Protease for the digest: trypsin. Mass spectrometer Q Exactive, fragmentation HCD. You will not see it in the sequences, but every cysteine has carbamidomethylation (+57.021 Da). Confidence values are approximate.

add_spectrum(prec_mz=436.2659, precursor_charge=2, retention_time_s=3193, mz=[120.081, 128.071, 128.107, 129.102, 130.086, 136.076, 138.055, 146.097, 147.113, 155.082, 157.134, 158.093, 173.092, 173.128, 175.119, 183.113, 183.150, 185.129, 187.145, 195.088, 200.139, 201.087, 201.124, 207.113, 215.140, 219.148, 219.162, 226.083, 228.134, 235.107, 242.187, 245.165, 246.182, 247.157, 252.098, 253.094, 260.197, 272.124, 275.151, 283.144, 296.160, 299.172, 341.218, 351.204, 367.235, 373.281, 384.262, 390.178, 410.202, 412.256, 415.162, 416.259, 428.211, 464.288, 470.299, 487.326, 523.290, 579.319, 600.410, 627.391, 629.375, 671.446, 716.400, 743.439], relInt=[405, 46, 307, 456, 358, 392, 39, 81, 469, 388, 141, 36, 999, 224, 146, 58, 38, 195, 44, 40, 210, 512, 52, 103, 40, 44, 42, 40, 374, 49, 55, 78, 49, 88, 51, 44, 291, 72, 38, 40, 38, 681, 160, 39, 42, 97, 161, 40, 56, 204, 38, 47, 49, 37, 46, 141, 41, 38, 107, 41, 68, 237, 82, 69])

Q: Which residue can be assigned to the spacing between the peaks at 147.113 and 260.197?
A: Gap 113.084: leucine or isoleucine (L/I), residue mass 113.084.

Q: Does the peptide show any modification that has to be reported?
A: None.

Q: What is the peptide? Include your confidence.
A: {"AEALNILK": "firm, 99%"}

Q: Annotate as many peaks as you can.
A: 173.092: a2 | 299.172: internal ALN | 201.087: b2 | 147.113: y1 | 129.102: y1-H2O | 130.086: y1-NH3 | 260.197: y2 | 671.446: y6 | 412.256: internal ALNI | 341.218: internal LNI | 487.326: y4 | 600.410: y5 | 373.281: y3 | 272.124: b3 | 242.187: y2-H2O | 428.211: internal EALN | 470.299: y4-NH3

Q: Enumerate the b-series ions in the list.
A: b2 and b3.

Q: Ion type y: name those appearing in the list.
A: y1, y2, y3, y4, y5 and y6.

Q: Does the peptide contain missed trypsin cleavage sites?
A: No.